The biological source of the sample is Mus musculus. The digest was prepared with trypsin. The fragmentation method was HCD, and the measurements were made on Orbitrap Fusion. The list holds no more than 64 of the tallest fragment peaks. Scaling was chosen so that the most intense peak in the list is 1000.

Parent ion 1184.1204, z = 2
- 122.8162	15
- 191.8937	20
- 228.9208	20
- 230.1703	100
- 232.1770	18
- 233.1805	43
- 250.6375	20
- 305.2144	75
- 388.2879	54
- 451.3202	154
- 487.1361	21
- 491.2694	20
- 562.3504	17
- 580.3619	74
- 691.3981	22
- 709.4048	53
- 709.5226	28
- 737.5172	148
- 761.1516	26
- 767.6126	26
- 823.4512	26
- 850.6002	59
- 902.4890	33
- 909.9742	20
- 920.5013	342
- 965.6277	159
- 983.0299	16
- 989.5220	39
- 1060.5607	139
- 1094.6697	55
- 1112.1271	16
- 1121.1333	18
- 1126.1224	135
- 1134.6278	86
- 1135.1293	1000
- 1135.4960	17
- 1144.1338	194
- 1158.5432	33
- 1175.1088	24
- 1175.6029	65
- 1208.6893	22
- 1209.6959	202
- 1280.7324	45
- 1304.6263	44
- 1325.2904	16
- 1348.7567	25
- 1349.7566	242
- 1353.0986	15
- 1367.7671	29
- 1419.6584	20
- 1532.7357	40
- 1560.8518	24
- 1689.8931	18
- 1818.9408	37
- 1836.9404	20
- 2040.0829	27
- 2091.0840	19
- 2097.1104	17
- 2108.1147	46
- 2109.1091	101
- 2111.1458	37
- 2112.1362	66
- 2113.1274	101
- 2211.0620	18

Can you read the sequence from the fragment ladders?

The precursor ion at m/z 1184.1204 carries charge 2+, so its neutral mass is 2366.226 Da.

y-ion ladder, read starting at the C-terminus, from H2O plus a proton (19.018):
y1 451.3202: +432.3024 = K(+304.21)
y2 580.3619: +129.0417 = E
y3 709.4048: +129.0429 = E
y4 823.4512: +114.0464 = N
y5 920.5013: +97.0501 = P
y(n) 1158.5432: +238.0419 = unidentified residues
From the final y ion to the full peptide (MH+): 1208.69 = unidentified residues

We read the b series from the N-terminus, starting from a proton (1.007):
b1 737.5172: +736.5099 = K(+304.21) with the terminal +304.21
b2 850.6002: +113.0830 = L/I
b3 965.6277: +115.0275 = D
b4 1094.6697: +129.0420 = E
b5 1209.6959: +115.0262 = D
b6 1280.7324: +71.0365 = A

Across the two ladders, b 1280.7324 to the complement of y 920.5013: 167.01 = S(+79.97)

Assigned peptide (tmtpro)-K(tmtpro)LDEDAS(ph)PNEEK(tmtpro), theoretical mass 2366.219 Da. The ladders do not distinguish L from I.

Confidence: 0.99
Explained peaks: 305.21 is whole tag, 451.32 is y1, 562.35 is y2-H2O, 580.36 is y2, 691.40 is y3-H2O, 709.40 is y3, 709.52 is a1, 737.52 is b1, 823.45 is y4, 850.60 is b2, 902.49 is y5-H2O, 909.97 is b11-H3PO4++, 920.50 is y5, 965.63 is b3, 989.52 is y6-H3PO4, 1060.56 is y7-H3PO4, 1094.67 is b4, 1135.13 is parent-H3PO4++, 1158.54 is y7, 1175.11 is parent-H2O++, 1175.60 is parent-NH3++, 1209.70 is b5, 1280.73 is b6, 1304.63 is y9-H3PO4, 1349.76 is b7-H3PO4, 1419.66 is y10-H3PO4, 1532.74 is y11-H3PO4, 1560.85 is b9-H3PO4, 1689.89 is b10-H3PO4, 1818.94 is b11-H3PO4